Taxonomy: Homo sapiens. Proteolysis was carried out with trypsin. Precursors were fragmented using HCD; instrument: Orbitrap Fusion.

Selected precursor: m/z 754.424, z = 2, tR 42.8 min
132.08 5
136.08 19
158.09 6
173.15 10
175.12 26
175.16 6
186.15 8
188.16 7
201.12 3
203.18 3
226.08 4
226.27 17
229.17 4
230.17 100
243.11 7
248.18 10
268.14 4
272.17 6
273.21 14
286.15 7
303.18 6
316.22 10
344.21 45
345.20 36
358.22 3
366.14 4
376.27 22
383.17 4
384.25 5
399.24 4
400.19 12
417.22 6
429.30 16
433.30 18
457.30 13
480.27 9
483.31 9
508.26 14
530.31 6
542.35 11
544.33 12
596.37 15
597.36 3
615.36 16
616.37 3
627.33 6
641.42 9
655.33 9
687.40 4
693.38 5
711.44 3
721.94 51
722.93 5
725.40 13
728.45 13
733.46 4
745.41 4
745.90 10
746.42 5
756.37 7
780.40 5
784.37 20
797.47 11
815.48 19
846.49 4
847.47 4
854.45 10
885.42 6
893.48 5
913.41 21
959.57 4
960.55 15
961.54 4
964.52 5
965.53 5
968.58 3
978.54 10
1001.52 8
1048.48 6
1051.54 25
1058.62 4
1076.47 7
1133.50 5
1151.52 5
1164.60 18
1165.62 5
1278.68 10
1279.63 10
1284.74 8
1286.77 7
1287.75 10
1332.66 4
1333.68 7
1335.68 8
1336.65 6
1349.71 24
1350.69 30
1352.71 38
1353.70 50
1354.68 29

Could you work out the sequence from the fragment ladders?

Precursor m/z = 754.424, charge = 2+, neutral mass = 1506.833 Da.

y series, C-terminal end first, starting from the mass of water plus a proton (19.018):
y1 175.12: +156.10 = R
y2 303.18: +128.06 = Q
y3 417.22: +114.04 = N
y4 530.31: +113.09 = L/I
y5 693.38: +163.07 = Y
y6 780.40: +87.02 = S
y7 893.48: +113.08 = L/I
y8 964.52: +71.04 = A
y9 1051.54: +87.02 = S
What is left from the last y ion to MH+: 456.30 = perhaps A + R, or L/I + N, or Q + V, after taking off the terminal +229.16 (order unknown)

b series | from N-terminus | start H+ (1.007):
b1 344.21: +343.20 = N with the terminal +229.16
b2 457.30: +113.09 = L/I
b3 544.33: +87.03 = S
b4 615.36: +71.03 = A
b5 728.45: +113.09 = L/I
b6 815.48: +87.03 = S
b7 978.54: +163.06 = Y

The matched peptide reads (tmt)-NISAISYINQR and has a calculated mass of 1506.836 Da. Telling L from I takes more than these masses.

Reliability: very strong, 99%
Annotation:
* 136.08 = imm(Y)
* 158.09 = y1-NH3
* 175.12 = y1
* 230.17 = tag ion
* 286.15 = y2-NH3
* 303.18 = y2
* 316.22 = a1
* 344.21 = b1
* 400.19 = y3-NH3
* 417.22 = y3
* 429.30 = a2
* 457.30 = b2
* 530.31 = y4
* 544.33 = b3
* 597.36 = b4-H2O
* 615.36 = b4
* 693.38 = y5
* 728.45 = b5
* 745.41 = p-H2O²⁺
* 745.90 = p-NH3²⁺
* 780.40 = y6
* 797.47 = b6-H2O
* 815.48 = b6
* 893.48 = y7
* 960.55 = b7-H2O
* 961.54 = b7-NH3
* 964.52 = y8
* 965.53 = y8+i
* 978.54 = b7
* 1051.54 = y9